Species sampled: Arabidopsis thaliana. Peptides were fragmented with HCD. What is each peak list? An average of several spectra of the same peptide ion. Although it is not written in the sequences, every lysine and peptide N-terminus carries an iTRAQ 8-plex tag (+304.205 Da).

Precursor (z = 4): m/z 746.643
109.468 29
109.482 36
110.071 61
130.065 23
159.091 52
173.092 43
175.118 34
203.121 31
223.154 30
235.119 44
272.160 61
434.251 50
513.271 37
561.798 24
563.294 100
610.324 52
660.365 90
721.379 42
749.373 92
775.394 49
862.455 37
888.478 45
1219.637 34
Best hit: EEWISNTVTAVMVPPHIDGSEIVR 90%
Modifications: only the fixed ones | Share of listed intensity explained: 86% | Bonds covered: 11 of 23 | Residues the ladder does not order: S5-V13, G19-V23
What each peak is:
ion	m/z
H immonium	110.07
W immonium	159.09
internal TA	173.09
y1	175.12
internal PH	235.12
internal VTA	272.16
b1	434.25
y9++	513.27
y10++	561.80
b2	563.29
y11++	610.32
y6	660.37
a3	721.38
b3	749.37
y7	775.39
b4	862.46
y8	888.48
y11	1219.64